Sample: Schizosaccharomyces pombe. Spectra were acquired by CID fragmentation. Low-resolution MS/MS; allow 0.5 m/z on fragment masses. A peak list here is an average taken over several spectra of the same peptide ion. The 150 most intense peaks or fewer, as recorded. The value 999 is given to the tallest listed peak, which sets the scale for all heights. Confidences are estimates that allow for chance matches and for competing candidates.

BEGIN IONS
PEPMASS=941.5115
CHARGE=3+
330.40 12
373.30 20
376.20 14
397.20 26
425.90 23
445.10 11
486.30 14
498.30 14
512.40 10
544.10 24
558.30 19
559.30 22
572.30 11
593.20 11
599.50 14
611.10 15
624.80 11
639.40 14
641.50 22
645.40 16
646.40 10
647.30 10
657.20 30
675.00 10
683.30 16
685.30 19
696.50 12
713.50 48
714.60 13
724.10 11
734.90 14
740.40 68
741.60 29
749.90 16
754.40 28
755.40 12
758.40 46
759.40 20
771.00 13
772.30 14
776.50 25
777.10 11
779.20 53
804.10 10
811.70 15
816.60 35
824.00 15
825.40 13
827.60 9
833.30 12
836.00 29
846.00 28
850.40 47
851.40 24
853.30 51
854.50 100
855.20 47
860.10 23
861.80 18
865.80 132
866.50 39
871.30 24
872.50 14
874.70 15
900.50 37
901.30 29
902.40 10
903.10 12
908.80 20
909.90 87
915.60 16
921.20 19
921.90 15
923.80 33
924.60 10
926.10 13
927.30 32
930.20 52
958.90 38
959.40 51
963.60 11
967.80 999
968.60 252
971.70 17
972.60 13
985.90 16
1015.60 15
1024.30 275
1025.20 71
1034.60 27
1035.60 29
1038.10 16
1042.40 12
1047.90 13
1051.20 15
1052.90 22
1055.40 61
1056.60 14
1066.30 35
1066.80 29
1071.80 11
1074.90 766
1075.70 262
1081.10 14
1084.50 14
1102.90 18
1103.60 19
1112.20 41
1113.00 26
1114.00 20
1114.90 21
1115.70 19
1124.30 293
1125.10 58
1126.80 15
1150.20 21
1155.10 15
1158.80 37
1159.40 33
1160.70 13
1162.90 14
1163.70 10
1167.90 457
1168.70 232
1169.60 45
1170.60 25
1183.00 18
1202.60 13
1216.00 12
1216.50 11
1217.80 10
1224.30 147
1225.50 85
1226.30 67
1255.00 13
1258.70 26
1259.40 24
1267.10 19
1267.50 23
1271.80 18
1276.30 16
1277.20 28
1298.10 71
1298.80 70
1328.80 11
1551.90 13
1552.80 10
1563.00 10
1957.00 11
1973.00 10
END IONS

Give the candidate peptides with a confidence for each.
  EVFLSVTIPERPGSFEALHNIITPR	99%

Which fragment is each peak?
y3 (373.30); y7^2+ (425.90); b7-H2O (758.40); b7-H2O isotope (759.40); y7 (850.40); y7 isotope (851.40); y15^2+ (854.50); y23^3+ (865.80); y16-H2O^2+ (909.90); y17^2+ (967.80); y18^2+ (1024.30); y9 (1034.60); y19^2+ (1074.90); y20^2+ (1124.30); y21^2+ (1167.90); y22^2+ (1224.30)

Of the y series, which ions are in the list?
y3, y7, y9, y15, y17, y18, y19, y20, y21, y22 and y23.

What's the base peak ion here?
mz=967.80; ion=y17^2+; description=the last 17 residues (PERPGSFEALHNIITPR), charge 2+

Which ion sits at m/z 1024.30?
It is y18^2+ at m/z 1024.30: the last 18 residues (IPERPGSFEALHNIITPR), charge 2+.